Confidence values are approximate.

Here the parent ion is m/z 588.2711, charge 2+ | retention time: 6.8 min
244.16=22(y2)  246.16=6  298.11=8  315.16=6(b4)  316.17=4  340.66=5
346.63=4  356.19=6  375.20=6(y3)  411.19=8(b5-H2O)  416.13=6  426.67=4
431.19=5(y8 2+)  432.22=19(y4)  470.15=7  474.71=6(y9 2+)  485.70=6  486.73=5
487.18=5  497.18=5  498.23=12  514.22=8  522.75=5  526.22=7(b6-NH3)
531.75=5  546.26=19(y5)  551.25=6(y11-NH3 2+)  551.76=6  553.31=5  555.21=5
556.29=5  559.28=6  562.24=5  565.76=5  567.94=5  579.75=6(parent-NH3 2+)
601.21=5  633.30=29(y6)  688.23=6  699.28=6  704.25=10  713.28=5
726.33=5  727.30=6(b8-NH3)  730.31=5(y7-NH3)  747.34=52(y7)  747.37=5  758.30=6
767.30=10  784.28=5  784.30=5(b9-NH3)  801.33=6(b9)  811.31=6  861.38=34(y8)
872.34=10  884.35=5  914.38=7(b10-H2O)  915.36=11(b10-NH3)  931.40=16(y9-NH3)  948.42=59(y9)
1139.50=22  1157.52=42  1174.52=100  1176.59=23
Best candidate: GGLSNNSNGMPK 99%
PTMs: none | Calculated monoisotopic mass: 1174.5401 Da | Mass error: -10.6 ppm | Bond coverage: 8 of 11 | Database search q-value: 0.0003 | Measured neutral mass: 1174.528 Da

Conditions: The enzyme used for digestion was trypsin.